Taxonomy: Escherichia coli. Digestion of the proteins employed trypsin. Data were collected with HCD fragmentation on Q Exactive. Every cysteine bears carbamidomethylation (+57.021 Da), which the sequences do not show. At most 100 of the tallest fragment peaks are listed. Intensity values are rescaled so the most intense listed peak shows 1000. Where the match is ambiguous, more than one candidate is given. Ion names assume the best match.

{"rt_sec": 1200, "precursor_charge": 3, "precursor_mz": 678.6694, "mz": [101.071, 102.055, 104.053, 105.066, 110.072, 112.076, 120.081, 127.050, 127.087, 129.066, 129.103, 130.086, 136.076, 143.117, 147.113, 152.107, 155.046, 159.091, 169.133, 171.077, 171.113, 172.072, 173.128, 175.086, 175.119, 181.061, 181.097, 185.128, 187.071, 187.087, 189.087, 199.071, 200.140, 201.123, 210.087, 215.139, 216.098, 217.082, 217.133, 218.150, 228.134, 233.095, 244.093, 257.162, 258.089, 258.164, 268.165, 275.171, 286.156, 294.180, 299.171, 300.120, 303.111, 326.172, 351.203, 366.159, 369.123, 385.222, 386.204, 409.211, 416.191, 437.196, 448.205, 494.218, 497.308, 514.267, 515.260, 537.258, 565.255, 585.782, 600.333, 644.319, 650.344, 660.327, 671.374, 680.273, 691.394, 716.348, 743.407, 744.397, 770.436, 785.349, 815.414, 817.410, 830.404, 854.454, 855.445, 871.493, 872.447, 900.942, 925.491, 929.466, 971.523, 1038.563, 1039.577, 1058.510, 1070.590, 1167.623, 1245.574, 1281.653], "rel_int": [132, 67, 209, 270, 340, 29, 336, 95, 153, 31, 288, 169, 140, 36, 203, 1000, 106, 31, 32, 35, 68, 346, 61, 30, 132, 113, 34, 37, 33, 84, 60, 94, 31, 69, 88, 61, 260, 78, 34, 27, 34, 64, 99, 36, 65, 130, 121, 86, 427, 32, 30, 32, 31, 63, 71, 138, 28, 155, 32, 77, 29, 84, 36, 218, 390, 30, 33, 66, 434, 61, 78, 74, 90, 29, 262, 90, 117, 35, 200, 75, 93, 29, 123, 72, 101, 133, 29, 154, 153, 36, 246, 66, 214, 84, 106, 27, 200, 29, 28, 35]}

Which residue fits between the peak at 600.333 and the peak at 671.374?
Here the gap is 71.041, a match for alanine (A) with its residue mass of 71.037.

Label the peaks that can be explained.
147.113 is y_1, 275.171 is y_2, 600.333 is y_4, 671.374 is y_5, 770.436 is y_6, 871.493 is y_7, 744.397 is y_12^2, 216.098 is b_2, 416.191 is b_7^2, 129.103 is y_1-H2O, 130.086 is y_1-NH3, 257.162 is y_2-H2O, 386.204 is y_3-H2O, 854.454 is y_7-NH3, 900.942 is y_15-H2O^2, 199.071 is b_2-NH3, 101.071 is imm Q, 102.055 is imm E, 110.072 is imm H, 120.081 is imm F

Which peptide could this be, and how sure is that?
SQETTHFGFQTVAK(+68.03)EQK
P(correct): 0.99

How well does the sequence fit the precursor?
Computed m/z 678.6691, giving +0.5 ppm error.

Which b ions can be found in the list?
b2 and b7.

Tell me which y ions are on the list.
y1, y2, y4, y5, y6, y7 and y12.